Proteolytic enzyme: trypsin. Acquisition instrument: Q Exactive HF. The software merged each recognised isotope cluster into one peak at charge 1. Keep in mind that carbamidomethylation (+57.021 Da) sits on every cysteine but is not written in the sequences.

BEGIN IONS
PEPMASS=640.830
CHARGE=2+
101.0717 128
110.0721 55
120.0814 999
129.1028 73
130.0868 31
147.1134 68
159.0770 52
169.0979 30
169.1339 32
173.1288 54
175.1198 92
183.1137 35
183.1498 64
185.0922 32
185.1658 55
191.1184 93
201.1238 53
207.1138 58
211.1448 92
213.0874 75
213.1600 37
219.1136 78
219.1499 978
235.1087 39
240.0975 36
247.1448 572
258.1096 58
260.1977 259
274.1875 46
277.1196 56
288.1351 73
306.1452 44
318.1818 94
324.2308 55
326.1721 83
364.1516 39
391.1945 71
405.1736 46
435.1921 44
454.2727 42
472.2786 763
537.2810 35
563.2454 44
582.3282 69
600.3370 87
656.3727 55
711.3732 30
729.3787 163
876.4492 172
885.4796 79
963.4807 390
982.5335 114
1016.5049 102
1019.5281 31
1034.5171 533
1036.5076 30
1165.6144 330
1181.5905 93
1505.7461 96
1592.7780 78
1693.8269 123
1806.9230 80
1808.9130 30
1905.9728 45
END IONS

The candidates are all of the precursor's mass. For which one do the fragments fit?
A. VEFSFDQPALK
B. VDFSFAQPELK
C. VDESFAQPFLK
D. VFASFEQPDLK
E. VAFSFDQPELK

Pick D, VFASFEQPDLK. Compare the matched b and y ions: 3 for A, 3 for B, 3 for C, 11 for D and 7 for E.

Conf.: 0.99
Fragment annotation: [(101.07, "imm Q"), (120.08, "imm F"), (129.10, "y1-H2O"), (130.09, "y1-NH3"), (147.11, "y1"), (159.08, "internal-AS"), (185.09, "internal-PD-CO"), (191.12, "internal-FA-CO"), (207.11, "internal-SF-CO"), (213.09, "internal-PD"), (219.11, "internal-FA"), (219.15, "a2"), (235.11, "internal-SF"), (240.10, "internal-EQ-H2O"), (247.14, "b2"), (258.11, "internal-EQ"), (260.20, "y2"), (277.12, "internal-FE"), (288.14, "internal-FAS-H2O"), (306.15, "internal-FAS"), (318.18, "b3"), (326.17, "internal-PDL"), (364.15, "internal-SFE"), (435.19, "internal-ASFE"), (472.28, "y4"), (582.33, "y5-H2O"), (600.34, "y5"), (711.37, "y6-H2O"), (729.38, "y6"), (876.45, "y7"), (963.48, "y8"), (1016.50, "y9-H2O"), (1034.52, "y9"), (1181.59, "y10")]